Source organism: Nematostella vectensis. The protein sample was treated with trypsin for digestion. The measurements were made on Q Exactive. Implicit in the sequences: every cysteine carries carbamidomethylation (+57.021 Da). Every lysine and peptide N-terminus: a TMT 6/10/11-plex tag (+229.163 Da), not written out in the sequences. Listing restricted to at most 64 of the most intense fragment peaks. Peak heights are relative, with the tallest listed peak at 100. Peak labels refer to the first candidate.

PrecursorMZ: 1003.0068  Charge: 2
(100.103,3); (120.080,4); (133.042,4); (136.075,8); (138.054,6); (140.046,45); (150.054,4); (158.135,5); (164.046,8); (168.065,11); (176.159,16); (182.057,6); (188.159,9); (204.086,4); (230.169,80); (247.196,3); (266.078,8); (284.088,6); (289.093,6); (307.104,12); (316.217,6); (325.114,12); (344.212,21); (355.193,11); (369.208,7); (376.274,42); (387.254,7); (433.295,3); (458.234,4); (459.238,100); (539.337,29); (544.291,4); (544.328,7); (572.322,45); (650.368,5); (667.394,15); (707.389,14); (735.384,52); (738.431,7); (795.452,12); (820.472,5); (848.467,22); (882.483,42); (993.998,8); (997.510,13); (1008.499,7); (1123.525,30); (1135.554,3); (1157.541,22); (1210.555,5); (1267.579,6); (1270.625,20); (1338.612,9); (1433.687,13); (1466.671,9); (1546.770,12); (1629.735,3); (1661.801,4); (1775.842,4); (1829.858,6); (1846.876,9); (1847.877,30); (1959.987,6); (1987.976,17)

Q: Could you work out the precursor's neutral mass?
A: The expression (m/z − 1.00728) × 2 evaluates to 2003.999 Da.

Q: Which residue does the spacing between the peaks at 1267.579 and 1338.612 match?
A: For a gap of 71.033, the match is alanine (A), with residue mass 71.037.

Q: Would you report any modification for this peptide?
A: Negative.

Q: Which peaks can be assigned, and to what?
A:
* 376.274 = y1
* 539.337 = y2
* 667.394 = y3
* 738.431 = y4
* 795.452 = y5
* 882.483 = y6
* 997.510 = y7
* 1157.541 = y8
* 1270.625 = y9
* 1433.687 = y10
* 1546.770 = y11
* 1661.801 = y12
* 344.212 = b1
* 459.238 = b2
* 572.322 = b3
* 735.384 = b4
* 848.467 = b5
* 1008.499 = b6
* 1123.525 = b7
* 1210.555 = b8
* 1267.579 = b9
* 1338.612 = b10
* 1466.671 = b11
* 1629.735 = b12
* 650.368 = y3-NH3
* 316.217 = a1
* 544.328 = a3
* 707.389 = a4
* 820.472 = a5
* 993.998 = p-H2O++
* 133.042 = immonium C(cam)
* 136.075 = immonium Y
* 230.169 = cleaved tag

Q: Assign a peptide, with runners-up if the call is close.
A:
#1 NDLYLCDSGAQYK [0.99]

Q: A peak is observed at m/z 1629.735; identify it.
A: You are looking at b12 at m/z 1629.735, which corresponds to the first 12 residues (NDLYLCDSGAQY), charge 1+.

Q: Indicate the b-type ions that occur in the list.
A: b1, b2, b3, b4, b5, b6, b7, b8, b9, b10, b11 and b12.